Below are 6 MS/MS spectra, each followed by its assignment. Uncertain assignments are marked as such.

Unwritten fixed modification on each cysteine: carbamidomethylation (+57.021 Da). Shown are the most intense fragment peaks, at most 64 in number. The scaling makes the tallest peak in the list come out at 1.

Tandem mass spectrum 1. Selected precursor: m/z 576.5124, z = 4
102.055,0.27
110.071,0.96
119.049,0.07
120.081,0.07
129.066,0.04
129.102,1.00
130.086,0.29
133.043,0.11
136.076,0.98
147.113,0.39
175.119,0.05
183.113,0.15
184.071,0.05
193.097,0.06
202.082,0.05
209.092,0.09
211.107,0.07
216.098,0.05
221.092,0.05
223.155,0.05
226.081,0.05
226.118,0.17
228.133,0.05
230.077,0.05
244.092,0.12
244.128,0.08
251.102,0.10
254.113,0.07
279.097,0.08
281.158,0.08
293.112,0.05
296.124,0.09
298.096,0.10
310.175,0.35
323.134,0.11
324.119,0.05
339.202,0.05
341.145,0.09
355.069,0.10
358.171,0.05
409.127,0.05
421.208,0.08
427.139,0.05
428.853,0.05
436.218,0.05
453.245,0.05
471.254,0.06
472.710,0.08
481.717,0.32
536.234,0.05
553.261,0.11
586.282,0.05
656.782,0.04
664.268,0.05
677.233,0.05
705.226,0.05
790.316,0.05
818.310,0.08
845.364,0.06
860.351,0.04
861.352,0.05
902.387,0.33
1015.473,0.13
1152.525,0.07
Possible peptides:
* LNDKLDYECHIGYENEYK	99%
Explained intensity: 74%
Protein match: Complement factor H (Cfh, Q91YB6)
Position in protein: 528-545
Protein's organism: Rattus norvegicus
Peak annotations:
102.055,0.27 [imm(E)]
110.071,0.96 [imm(H)]
119.049,0.07 [n/a]
120.081,0.07 [n/a]
129.066,0.04 [n/a]
129.102,1.00 [y1-H2O]
130.086,0.29 [y1-NH3]
133.043,0.11 [imm(C(cam))]
136.076,0.98 [imm(Y)]
147.113,0.39 [y1]
175.119,0.05 [n/a]
183.113,0.15 [n/a]
184.071,0.05 [n/a]
193.097,0.06 [int. GY-CO]
202.082,0.05 [int. ND-CO]
209.092,0.09 [n/a]
211.107,0.07 [b2-NH3]
216.098,0.05 [int. EN-CO]
221.092,0.05 [int. GY]
223.155,0.05 [n/a]
226.081,0.05 [int. EN-H2O]
226.118,0.17 [n/a]
228.133,0.05 [b2]
230.077,0.05 [int. ND]
244.092,0.12 [int. EN]
244.128,0.08 [int. DK]
251.102,0.10 [int. DY-CO]
254.113,0.07 [n/a]
279.097,0.08 [int. DY]
281.158,0.08 [n/a]
293.112,0.05 [int. YE]
296.124,0.09 [n/a]
298.096,0.10 [int. CH]
310.175,0.35 [y2]
323.134,0.11 [n/a]
324.119,0.05 [n/a]
339.202,0.05 [n/a]
341.145,0.09 [n/a]
355.069,0.10 [n/a]
358.171,0.05 [int. NDK]
409.127,0.05 [int. ECH-H2O]
421.208,0.08 [y3-H2O]
427.139,0.05 [int. ECH]
428.853,0.05 [n/a]
436.218,0.05 [n/a]
453.245,0.05 [b4-H2O]
471.254,0.06 [b4]
472.710,0.08 [n/a]
481.717,0.32 [n/a]
536.234,0.05 [y4-NH3]
553.261,0.11 [y4]
586.282,0.05 [n/a]
656.782,0.04 [y10++]
664.268,0.05 [n/a]
677.233,0.05 [n/a]
705.226,0.05 [n/a]
790.316,0.05 [n/a]
818.310,0.08 [n/a]
845.364,0.06 [y6]
860.351,0.04 [y13++]
861.352,0.05 [n/a]
902.387,0.33 [y7]
1015.473,0.13 [y8]
1152.525,0.07 [y9]

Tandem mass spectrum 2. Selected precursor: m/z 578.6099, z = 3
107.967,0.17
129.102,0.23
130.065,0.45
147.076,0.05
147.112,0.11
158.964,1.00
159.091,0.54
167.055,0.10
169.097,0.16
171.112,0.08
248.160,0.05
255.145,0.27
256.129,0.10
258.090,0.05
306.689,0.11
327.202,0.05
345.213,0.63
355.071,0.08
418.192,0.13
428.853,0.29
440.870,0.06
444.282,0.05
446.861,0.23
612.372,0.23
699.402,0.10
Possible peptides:
* SSKDPCSSWSPAVPTK	90%
Explained intensity: 45%
Protein match: Interleukin-18-binding protein (Il18bp, F7F5P4)
Position in protein: 44-59
Protein's organism: Rattus norvegicus
Peak annotations:
107.967,0.17 [n/a]
129.102,0.23 [y1-H2O]
130.065,0.45 [n/a]
147.076,0.05 [a2]
147.112,0.11 [y1]
158.964,1.00 [n/a]
159.091,0.54 [imm(W)]
167.055,0.10 [n/a]
169.097,0.16 [n/a]
171.112,0.08 [n/a]
248.160,0.05 [y2]
255.145,0.27 [n/a]
256.129,0.10 [int. SPA]
258.090,0.05 [n/a]
306.689,0.11 [y6++]
327.202,0.05 [y3-H2O]
345.213,0.63 [y3]
355.071,0.08 [n/a]
418.192,0.13 [b4]
428.853,0.29 [n/a]
440.870,0.06 [n/a]
444.282,0.05 [y4]
446.861,0.23 [n/a]
612.372,0.23 [y6]
699.402,0.10 [y7]

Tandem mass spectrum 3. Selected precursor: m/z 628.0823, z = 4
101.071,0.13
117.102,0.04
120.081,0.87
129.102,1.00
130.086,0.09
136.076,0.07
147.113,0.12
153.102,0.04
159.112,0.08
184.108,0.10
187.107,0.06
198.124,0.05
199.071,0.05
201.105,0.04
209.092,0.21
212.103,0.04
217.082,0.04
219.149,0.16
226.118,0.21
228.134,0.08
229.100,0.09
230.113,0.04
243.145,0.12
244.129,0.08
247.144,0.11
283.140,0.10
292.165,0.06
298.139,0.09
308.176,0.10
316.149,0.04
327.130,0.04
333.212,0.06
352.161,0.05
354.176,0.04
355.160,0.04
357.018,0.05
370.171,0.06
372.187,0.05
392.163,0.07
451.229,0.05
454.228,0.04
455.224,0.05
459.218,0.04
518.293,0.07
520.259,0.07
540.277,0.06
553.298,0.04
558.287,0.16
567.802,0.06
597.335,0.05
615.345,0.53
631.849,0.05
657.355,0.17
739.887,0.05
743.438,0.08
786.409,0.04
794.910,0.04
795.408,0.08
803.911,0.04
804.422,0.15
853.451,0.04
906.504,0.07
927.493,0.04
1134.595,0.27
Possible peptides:
* NKESVVFVQTDKPMYKPGQSVK	99%
Explained intensity: 88%
Peak annotations:
101.071,0.13 [imm(Q)]
117.102,0.04 [n/a]
120.081,0.87 [imm(F)]
129.102,1.00 [y1-H2O]
130.086,0.09 [y1-NH3]
136.076,0.07 [imm(Y)]
147.113,0.12 [y1]
153.102,0.04 [n/a]
159.112,0.08 [int. SV-CO]
184.108,0.10 [n/a]
187.107,0.06 [int. SV]
198.124,0.05 [n/a]
199.071,0.05 [int. ES-H2O]
201.105,0.04 [int. PM-CO]
209.092,0.21 [n/a]
212.103,0.04 [n/a]
217.082,0.04 [int. ES]
219.149,0.16 [int. VF-CO]
226.118,0.21 [b2-NH3]
228.134,0.08 [int. VQ]
229.100,0.09 [int. PM]
230.113,0.04 [b4++]
243.145,0.12 [b2]
244.129,0.08 [int. DK]
247.144,0.11 [int. VF]
283.140,0.10 [int. PGQ]
292.165,0.06 [int. YK]
298.139,0.09 [int. ESV-H2O]
308.176,0.10 [y6++]
316.149,0.04 [int. ESV]
327.130,0.04 [n/a]
333.212,0.06 [y3]
352.161,0.05 [n/a]
354.176,0.04 [b3-H2O]
355.160,0.04 [b3-NH3]
357.018,0.05 [n/a]
370.171,0.06 [int. PGQS]
372.187,0.05 [b3]
392.163,0.07 [int. PMY]
451.229,0.05 [n/a]
454.228,0.04 [n/a]
455.224,0.05 [n/a]
459.218,0.04 [b4]
518.293,0.07 [y5]
520.259,0.07 [int. KPMY]
540.277,0.06 [b5-H2O]
553.298,0.04 [n/a]
558.287,0.16 [b5]
567.802,0.06 [y10++]
597.335,0.05 [y6-H2O]
615.345,0.53 [y6]
631.849,0.05 [y11++]
657.355,0.17 [b6]
739.887,0.05 [y13++]
743.438,0.08 [y7]
786.409,0.04 [b7-H2O]
794.910,0.04 [y14-H2O++]
795.408,0.08 [y14-NH3++]
803.911,0.04 [y14++]
804.422,0.15 [b7]
853.451,0.04 [y15++]
906.504,0.07 [y8]
927.493,0.04 [n/a]
1134.595,0.27 [y10]

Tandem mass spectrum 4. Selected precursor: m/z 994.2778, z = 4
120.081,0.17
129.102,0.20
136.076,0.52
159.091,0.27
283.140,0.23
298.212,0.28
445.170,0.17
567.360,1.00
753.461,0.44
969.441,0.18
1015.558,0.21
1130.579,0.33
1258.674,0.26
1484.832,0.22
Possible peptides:
* WEEPGQQLYNVEATSYALLALLLLKDFDSVPPVVR	60%
Peak annotations:
120.081,0.17 [imm(F)]
129.102,0.20 [n/a]
136.076,0.52 [imm(Y)]
159.091,0.27 [imm(W)]
283.140,0.23 [int. PGQ]
298.212,0.28 [int. ALL]
445.170,0.17 [b3]
567.360,1.00 [y5]
753.461,0.44 [y7]
969.441,0.18 [n/a]
1015.558,0.21 [y9]
1130.579,0.33 [y10]
1258.674,0.26 [y11]
1484.832,0.22 [y13]

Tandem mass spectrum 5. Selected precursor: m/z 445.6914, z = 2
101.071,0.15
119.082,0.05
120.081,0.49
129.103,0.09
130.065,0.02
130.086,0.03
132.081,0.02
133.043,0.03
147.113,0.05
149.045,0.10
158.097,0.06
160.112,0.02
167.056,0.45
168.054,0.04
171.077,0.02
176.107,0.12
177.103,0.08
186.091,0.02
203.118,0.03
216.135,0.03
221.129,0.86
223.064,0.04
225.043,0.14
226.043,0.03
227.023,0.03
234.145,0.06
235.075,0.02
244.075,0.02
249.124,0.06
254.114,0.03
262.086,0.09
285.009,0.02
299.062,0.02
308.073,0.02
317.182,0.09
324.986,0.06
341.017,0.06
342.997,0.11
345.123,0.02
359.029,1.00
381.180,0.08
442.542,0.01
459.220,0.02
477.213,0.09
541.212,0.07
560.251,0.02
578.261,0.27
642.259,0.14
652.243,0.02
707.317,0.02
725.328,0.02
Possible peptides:
* TFTCM(ox)SK	99%
Explained intensity: 45%
Peak annotations:
101.071,0.15 [n/a]
119.082,0.05 [n/a]
120.081,0.49 [imm(F)]
129.103,0.09 [y1-H2O]
130.065,0.02 [n/a]
130.086,0.03 [y1-NH3]
132.081,0.02 [n/a]
133.043,0.03 [imm(C(cam))]
147.113,0.05 [y1]
149.045,0.10 [n/a]
158.097,0.06 [n/a]
160.112,0.02 [n/a]
167.056,0.45 [n/a]
168.054,0.04 [n/a]
171.077,0.02 [n/a]
176.107,0.12 [n/a]
177.103,0.08 [n/a]
186.091,0.02 [n/a]
203.118,0.03 [n/a]
216.135,0.03 [y2-H2O]
221.129,0.86 [a2]
223.064,0.04 [n/a]
225.043,0.14 [n/a]
226.043,0.03 [n/a]
227.023,0.03 [n/a]
234.145,0.06 [y2]
235.075,0.02 [n/a]
244.075,0.02 [n/a]
249.124,0.06 [b2]
254.114,0.03 [n/a]
262.086,0.09 [n/a]
285.009,0.02 [n/a]
299.062,0.02 [n/a]
308.073,0.02 [n/a]
317.182,0.09 [y3-CH4SO]
324.986,0.06 [n/a]
341.017,0.06 [n/a]
342.997,0.11 [n/a]
345.123,0.02 [n/a]
359.029,1.00 [n/a]
381.180,0.08 [y3]
442.542,0.01 [n/a]
459.220,0.02 [n/a]
477.213,0.09 [y4-CH4SO]
541.212,0.07 [y4]
560.251,0.02 [n/a]
578.261,0.27 [y5-CH4SO]
642.259,0.14 [y5]
652.243,0.02 [n/a]
707.317,0.02 [n/a]
725.328,0.02 [y6-CH4SO]

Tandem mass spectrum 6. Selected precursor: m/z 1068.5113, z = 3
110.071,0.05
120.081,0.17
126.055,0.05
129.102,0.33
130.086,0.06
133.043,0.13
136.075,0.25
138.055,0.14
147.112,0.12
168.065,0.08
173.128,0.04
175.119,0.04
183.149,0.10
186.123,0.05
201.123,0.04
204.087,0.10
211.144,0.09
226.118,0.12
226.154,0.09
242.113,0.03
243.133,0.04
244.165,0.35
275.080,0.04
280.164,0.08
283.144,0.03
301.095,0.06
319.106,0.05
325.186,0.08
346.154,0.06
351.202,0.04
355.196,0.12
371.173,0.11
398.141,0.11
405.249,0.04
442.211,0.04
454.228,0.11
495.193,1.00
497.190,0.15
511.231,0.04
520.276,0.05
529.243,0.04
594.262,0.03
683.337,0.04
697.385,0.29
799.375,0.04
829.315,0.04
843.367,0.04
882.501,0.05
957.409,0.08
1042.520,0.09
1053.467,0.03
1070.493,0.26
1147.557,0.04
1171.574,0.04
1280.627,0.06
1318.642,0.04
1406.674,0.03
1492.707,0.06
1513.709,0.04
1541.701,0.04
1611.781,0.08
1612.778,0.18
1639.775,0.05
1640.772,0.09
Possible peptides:
* KLYDYCNIPLCASLSSFECGKPQVEPK	99%
Explained intensity: 50%
Protein match: Plasminogen (Plg, Q01177)
Position in protein: 550-576
Protein's organism: Rattus norvegicus
Peak annotations:
110.071,0.05 [n/a]
120.081,0.17 [imm(F)]
126.055,0.05 [n/a]
129.102,0.33 [y1-H2O]
130.086,0.06 [y1-NH3]
133.043,0.13 [imm(C(cam))]
136.075,0.25 [imm(Y)]
138.055,0.14 [n/a]
147.112,0.12 [y1]
168.065,0.08 [n/a]
173.128,0.04 [n/a]
175.119,0.04 [n/a]
183.149,0.10 [n/a]
186.123,0.05 [n/a]
201.123,0.04 [n/a]
204.087,0.10 [n/a]
211.144,0.09 [n/a]
226.118,0.12 [n/a]
226.154,0.09 [y2-H2O]
242.113,0.03 [n/a]
243.133,0.04 [n/a]
244.165,0.35 [y2]
275.080,0.04 [n/a]
280.164,0.08 [n/a]
283.144,0.03 [n/a]
301.095,0.06 [int. CAS-H2O]
319.106,0.05 [int. CAS]
325.186,0.08 [int. NIP]
346.154,0.06 [int. CGK]
351.202,0.04 [n/a]
355.196,0.12 [y3-H2O]
371.173,0.11 [int. PLC]
398.141,0.11 [n/a]
405.249,0.04 [b3]
442.211,0.04 [int. PLCA]
454.228,0.11 [int. PQVE]
495.193,1.00 [n/a]
497.190,0.15 [n/a]
511.231,0.04 [n/a]
520.276,0.05 [b4]
529.243,0.04 [int. PLCAS]
594.262,0.03 [n/a]
683.337,0.04 [b5]
697.385,0.29 [y6]
799.375,0.04 [n/a]
829.315,0.04 [n/a]
843.367,0.04 [b6]
882.501,0.05 [y8]
957.409,0.08 [b7]
1042.520,0.09 [n/a]
1053.467,0.03 [b8-NH3]
1070.493,0.26 [b8]
1147.557,0.04 [n/a]
1171.574,0.04 [y10]
1280.627,0.06 [b10]
1318.642,0.04 [y11]
1406.674,0.03 [n/a]
1492.707,0.06 [y13]
1513.709,0.04 [n/a]
1541.701,0.04 [n/a]
1611.781,0.08 [n/a]
1612.778,0.18 [n/a]
1639.775,0.05 [n/a]
1640.772,0.09 [n/a]

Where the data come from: Material from Rattus norvegicus was analysed. For digestion, trypsin was used.